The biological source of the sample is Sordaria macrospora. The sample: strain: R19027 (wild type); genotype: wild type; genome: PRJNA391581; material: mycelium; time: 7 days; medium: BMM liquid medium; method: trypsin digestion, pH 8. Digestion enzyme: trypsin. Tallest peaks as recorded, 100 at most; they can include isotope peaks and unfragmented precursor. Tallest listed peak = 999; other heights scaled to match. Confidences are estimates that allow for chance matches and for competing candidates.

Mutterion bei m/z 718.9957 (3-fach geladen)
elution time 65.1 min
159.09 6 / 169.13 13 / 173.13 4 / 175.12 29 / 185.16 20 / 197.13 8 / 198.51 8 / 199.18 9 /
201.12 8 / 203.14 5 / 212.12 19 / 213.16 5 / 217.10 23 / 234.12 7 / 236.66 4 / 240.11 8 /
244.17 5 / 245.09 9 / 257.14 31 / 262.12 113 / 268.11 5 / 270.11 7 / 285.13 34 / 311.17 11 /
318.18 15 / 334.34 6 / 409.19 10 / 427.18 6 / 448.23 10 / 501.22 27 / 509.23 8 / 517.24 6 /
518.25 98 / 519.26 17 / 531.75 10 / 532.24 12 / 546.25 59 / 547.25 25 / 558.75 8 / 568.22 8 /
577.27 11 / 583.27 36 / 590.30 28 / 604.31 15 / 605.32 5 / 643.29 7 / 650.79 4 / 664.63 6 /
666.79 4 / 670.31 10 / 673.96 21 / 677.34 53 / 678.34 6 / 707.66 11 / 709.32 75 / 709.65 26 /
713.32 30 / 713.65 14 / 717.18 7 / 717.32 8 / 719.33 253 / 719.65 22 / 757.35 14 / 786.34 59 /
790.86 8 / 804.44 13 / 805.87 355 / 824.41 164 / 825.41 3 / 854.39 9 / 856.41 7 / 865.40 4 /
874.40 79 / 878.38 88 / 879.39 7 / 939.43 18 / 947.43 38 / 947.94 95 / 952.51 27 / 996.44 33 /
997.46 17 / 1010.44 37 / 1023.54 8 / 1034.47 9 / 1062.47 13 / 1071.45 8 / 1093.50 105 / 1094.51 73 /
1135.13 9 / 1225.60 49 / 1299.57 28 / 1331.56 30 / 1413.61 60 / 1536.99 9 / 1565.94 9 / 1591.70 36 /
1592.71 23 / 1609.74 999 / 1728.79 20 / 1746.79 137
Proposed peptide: no reliable match
Observed mass: 2153.965 Da